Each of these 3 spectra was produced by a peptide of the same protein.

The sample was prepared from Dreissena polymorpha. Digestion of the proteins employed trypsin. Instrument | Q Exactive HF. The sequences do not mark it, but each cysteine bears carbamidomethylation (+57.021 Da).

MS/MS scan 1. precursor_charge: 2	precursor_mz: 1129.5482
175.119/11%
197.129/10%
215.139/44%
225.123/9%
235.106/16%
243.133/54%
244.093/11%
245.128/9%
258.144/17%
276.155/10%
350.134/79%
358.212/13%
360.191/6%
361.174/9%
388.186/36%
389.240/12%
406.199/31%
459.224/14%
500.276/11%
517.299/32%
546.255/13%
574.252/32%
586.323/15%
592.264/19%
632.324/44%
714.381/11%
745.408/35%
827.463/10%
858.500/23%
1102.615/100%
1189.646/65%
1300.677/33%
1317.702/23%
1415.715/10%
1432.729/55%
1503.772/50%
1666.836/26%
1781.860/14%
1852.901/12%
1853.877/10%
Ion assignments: 276.155 [y2]; 389.240 [y3]; 517.299 [y4]; 632.324 [y5]; 745.408 [y6]; 858.500 [y7]; 1102.615 [y9]; 1189.646 [y10]; 1317.702 [y11]; 1432.729 [y12]; 1503.772 [y13]; 1666.836 [y14]; 1781.860 [y15]; 1852.901 [y16]; 243.133 [b2]; 406.199 [b3]; 592.264 [b5]; 258.144 [y2-H2O]; 500.276 [y4-NH3]; 586.323 [y10-H2O^2]; 1300.677 [y11-NH3]; 1415.715 [y12-NH3]; 225.123 [b2-H2O]; 388.186 [b3-H2O]; 459.224 [b4-H2O]; 574.252 [b5-H2O]; 215.139 [a2]; 235.106 [YA internal]; 244.093 [DQ internal]; 245.128 [PF internal]; 350.134 [YAD internal]; 358.212 [PFL internal]; 714.381 [PFLLDQ internal]
Proposed sequence: ELYADYADQSPFLLDQLEK, 99%

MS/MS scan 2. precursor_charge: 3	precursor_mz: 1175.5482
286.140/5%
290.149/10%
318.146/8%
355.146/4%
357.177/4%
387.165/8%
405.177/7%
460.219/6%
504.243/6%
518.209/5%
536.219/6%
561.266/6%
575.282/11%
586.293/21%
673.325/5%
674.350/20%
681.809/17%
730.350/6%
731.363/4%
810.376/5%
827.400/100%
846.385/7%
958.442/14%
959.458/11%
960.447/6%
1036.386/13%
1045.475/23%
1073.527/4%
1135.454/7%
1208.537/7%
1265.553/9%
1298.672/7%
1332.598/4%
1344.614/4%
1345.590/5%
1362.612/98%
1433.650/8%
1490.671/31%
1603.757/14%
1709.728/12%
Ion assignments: 586.293 [y5]; 673.325 [y6]; 730.350 [y7]; 827.400 [y8]; 958.442 [y9]; 1045.475 [y10]; 1208.537 [y11]; 1265.553 [y12]; 1362.612 [y13]; 681.809 [y13^2]; 1433.650 [y14]; 1490.671 [y15]; 1603.757 [y16]; 286.140 [b3]; 357.177 [b4]; 504.243 [b5]; 575.282 [b6]; 674.350 [b7]; 1073.527 [b11]; 1332.598 [b14]; 1709.728 [b17]; 810.376 [y8-NH3]; 1345.590 [y13-NH3]; 290.149 [AFA internal]; 318.146 [PGY internal]; 405.177 [DAFA internal]; 536.219 [PGYSM internal]
Proposed sequence: LGDAFAVGDLNSDGFDDLVIGAPGYSMPGSPQEGR, 99%

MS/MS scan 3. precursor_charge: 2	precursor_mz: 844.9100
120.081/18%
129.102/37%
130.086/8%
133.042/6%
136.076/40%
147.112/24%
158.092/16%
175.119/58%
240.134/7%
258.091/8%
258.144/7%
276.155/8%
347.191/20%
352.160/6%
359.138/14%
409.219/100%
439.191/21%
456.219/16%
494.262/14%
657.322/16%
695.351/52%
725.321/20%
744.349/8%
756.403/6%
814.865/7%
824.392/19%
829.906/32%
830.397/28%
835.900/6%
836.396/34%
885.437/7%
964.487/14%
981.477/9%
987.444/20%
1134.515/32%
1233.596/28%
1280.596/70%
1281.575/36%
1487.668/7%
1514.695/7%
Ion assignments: 175.119 [y1]; 409.219 [y3]; 725.321 [y6]; 824.392 [y7]; 987.444 [y8]; 1134.515 [y9]; 1233.596 [y10]; 695.351 [y11^2]; 456.219 [b4]; 964.487 [b8]; 1280.596 [b11]; 1514.695 [b13]; 158.092 [y1-NH3]; 1487.668 [y12-NH3]; 744.349 [y12-NH3^2]; 439.191 [b4-NH3]; 835.900 [parent-H2O^2]; 836.396 [parent-NH3^2]; 120.081 [immonium F]; 136.076 [immonium Y]
Proposed sequence: SPDRVFYVSNDYAR, 90%

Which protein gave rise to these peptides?
Phosphatidylinositol-glycan-specific phospholipase D (DPMN_177083, A0A9D4E841).

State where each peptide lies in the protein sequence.
ELYADYADQSPFLLDQLEK (246-264), SPDRVFYVSNDYAR (395-408), LGDAFAVGDLNSDGFDDLVIGAPGYSMPGSPQEGR (409-443).

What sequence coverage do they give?
The peptides include 68 of the 550 residues of the protein (12%).